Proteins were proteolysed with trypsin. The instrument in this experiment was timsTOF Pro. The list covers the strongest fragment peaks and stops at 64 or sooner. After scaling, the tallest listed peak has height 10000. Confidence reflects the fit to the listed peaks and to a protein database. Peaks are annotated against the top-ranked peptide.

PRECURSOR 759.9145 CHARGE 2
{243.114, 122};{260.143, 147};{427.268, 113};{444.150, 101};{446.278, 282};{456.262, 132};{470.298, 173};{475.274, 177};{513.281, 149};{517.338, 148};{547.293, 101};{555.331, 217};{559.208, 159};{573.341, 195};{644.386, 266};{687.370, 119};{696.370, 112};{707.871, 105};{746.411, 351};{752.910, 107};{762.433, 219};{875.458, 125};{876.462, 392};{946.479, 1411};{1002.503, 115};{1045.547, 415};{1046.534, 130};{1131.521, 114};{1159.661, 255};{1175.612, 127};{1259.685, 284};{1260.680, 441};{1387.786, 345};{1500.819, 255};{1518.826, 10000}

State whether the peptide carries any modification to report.
No, none.

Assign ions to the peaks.
precursor (1518.826), y8 (946.479), y9 (1045.547), y6 (746.411), y12 (1387.786), y11 (1259.685), b6 (644.386), b5-H2O (555.331), b5 (573.341), y4 (517.338), b2 (260.143), b4-H2O (456.262), y7 (875.458), b2-NH3 (243.114), b9 (1002.503), b10 (1131.521)

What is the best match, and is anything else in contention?
- MKTLVAENDELKK: firm, 99%